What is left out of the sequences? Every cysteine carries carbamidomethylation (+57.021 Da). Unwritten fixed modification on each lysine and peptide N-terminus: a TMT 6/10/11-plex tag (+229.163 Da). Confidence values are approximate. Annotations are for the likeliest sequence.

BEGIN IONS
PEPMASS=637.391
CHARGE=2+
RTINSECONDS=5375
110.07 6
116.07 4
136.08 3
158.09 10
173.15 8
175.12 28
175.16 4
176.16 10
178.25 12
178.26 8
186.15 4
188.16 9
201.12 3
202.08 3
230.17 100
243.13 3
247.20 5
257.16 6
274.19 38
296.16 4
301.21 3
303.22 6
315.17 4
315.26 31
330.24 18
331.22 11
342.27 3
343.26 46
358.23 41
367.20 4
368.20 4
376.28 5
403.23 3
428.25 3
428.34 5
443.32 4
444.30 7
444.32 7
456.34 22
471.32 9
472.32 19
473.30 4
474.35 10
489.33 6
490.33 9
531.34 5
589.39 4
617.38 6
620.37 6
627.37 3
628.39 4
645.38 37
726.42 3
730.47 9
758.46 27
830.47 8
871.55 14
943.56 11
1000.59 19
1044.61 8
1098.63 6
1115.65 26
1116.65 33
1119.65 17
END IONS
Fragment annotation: 175.12 y1+ +R, 274.19 y2+ +V, 403.23 y3+ +E, 830.47 y7+, 943.56 y8+ +L, 331.22 b1+ +T, 444.30 b2+ +L, 531.34 b3+ +S, 645.38 b4+ +N, 758.46 b5+ +I, 871.55 b6+ +I, 1000.59 b7+ +E, 158.09 y1-NH3+, 257.16 y2-NH3+, 726.42 y6-NH3+, 627.37 b4-H2O+, 303.22 a1+, 617.38 a4+, 730.47 a5+, 628.39 prec-H2O++, 315.17 LSN internal, 428.25 LSNI internal, 230.17 whole tag
What it could be:
1. TLSNIIEVR [high, 99%]
Formula: C53[13C]4H101N14[15N]O17
Calculated monoisotopic mass: 1272.7604 Da
Matched intensity: 45%
Backbone bonds with an ion: 8 of 8
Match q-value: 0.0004

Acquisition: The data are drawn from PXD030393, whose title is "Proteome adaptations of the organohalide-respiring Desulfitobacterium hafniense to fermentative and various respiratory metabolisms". The sample comes from Desulfitobacterium hafniense DCB-2. Sample conditions: strain: DCB-2; material: cells; extract: OFF-Gel peptide fraction; fraction: 04. Cleavage enzyme: trypsin. Fragmentation by HCD; spectra measured on Orbitrap Fusion Lumos.